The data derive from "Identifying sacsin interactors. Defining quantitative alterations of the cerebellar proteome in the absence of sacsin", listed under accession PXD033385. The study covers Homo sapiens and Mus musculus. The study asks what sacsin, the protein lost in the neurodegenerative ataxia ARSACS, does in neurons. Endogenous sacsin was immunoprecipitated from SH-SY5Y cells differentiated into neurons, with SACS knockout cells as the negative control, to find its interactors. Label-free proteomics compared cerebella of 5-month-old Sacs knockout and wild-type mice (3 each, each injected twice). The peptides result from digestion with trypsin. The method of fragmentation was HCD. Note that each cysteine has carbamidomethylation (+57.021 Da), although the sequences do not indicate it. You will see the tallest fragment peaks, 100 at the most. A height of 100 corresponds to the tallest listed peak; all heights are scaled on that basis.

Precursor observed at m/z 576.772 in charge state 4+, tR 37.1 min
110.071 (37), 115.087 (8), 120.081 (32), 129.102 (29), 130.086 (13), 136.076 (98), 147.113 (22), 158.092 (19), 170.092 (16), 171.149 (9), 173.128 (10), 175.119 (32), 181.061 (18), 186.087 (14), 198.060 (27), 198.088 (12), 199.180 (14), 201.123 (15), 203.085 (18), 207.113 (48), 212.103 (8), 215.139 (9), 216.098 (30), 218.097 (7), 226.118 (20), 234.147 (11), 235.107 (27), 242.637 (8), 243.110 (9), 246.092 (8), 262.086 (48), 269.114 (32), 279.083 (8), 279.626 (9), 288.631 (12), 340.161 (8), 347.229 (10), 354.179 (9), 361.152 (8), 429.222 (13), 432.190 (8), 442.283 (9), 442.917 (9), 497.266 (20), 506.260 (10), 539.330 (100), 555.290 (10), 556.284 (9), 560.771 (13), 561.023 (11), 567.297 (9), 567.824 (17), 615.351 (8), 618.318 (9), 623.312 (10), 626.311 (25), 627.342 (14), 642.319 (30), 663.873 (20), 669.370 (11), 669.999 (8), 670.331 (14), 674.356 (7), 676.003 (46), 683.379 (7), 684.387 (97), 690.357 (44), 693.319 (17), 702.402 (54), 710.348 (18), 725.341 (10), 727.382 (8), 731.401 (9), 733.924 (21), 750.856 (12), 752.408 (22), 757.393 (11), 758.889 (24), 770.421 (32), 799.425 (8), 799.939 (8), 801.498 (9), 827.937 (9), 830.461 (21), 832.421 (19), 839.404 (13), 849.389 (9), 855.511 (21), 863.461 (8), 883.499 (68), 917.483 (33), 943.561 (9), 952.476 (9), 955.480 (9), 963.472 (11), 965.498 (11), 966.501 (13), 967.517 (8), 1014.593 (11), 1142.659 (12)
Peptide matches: {"MM[Oxidation]TGGFFHKEEFRPSAPYR": "weak", "M[Oxidation]MTGGFFHKEEFRPSAPYR": "weak"}
The fragments leave the site open.
Source protein: 4-aminobutyrate aminotransferase, mitochondrial (Abat, P61922); Residues: 359-377; Species: Mus musculus
Matched peaks (top candidate):
175.119,y(1)+
690.357,y(6)+
497.266,y(8)++
626.311,y(10)++
758.889,y(12)++
506.260,y(12)+++
832.421,y(13)++
623.312,y(15)+++
642.319,y(16)+++
676.003,y(17)+++
279.083,b(2)+
158.092,y(1)-NH3+
560.771,p-CH4SO++++
198.088,TGG-H2O internal
216.098,TGG internal
110.071,imm. H
120.081,imm. F
136.076,imm. Y
561.023,p-CH4SO++++ M+1